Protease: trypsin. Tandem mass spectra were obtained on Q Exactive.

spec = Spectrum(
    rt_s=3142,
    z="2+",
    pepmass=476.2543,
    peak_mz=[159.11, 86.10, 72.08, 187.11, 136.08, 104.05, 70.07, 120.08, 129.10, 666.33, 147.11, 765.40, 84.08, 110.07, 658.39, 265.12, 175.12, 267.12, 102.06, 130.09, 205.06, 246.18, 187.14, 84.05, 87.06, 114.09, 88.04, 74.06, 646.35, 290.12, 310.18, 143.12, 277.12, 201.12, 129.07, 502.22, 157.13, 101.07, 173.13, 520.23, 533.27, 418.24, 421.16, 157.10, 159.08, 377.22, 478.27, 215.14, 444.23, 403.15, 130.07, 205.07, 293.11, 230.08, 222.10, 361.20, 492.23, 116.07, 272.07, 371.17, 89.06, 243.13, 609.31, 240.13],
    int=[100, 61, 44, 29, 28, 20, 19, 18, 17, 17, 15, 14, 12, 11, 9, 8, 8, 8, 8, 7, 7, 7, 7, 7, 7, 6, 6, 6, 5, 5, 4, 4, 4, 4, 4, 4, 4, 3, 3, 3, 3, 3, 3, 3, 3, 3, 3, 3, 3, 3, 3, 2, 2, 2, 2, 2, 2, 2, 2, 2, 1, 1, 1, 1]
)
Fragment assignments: y1 +K = 147.11, y2 +V = 246.18, y3 +M = 377.22, y4 +T = 478.27, y5 +M = 609.31, y6 +G = 666.33, y7 +V = 765.40, b2 +SV = 187.11, y1-H2O = 129.10, y1-NH3 = 130.09, a2 = 159.11, VG internal = 157.10, GMT internal = 290.12, GMTM internal = 421.16, V immonium = 72.08, T immonium = 74.06, K-NH3 immonium = 84.08, M immonium = 104.05
Sequence: SVVGMTMVK - firm
PTMs: none | Precursor error: +1.2 ppm | Matched intensity: 50% | Bonds covered: 7 of 8 | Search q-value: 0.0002 | Measured neutral mass: 950.494 Da | Order not fixed by the main ion series: S1-V2